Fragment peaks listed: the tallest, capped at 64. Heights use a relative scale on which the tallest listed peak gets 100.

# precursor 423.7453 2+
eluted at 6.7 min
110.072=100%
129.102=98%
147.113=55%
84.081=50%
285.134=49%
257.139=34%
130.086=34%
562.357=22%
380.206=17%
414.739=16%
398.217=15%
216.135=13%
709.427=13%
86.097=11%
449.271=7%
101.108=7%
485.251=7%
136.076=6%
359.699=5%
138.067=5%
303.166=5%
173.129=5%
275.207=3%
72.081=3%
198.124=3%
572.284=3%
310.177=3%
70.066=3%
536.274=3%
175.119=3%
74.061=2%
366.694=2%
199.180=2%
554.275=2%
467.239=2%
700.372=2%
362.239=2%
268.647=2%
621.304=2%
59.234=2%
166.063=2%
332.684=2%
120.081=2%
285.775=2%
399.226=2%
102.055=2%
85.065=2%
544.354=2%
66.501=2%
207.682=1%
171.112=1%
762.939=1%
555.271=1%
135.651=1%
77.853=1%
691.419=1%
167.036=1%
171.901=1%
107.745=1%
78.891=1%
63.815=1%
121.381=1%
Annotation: 147.113 = y1; 275.207 = y2; 362.239 = y3; 449.271 = y4; 562.357 = y5; 709.427 = y6; 285.134 = b2; 398.217 = b3; 485.251 = b4; 572.284 = b5; 700.372 = b6; 129.102 = y1-H2O; 130.086 = y1-NH3; 216.135 = y4-H2O 2+; 544.354 = y5-H2O; 691.419 = y6-H2O; 380.206 = b3-H2O; 467.239 = b4-H2O; 554.275 = b5-H2O; 257.139 = a2; 414.739 = precursor-H2O 2+; 303.166 = internal SSK; 84.081 = imm. K-NH3; 86.097 = imm. L/I; 101.108 = imm. K; 110.072 = imm. H; 120.081 = imm. F
Call: HFISSKK (prob. 99%)
PTMs: none
Elemental formula: C39H63N11O10
Mass error: +0.1 ppm

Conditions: Proteins were cut into peptides with trypsin.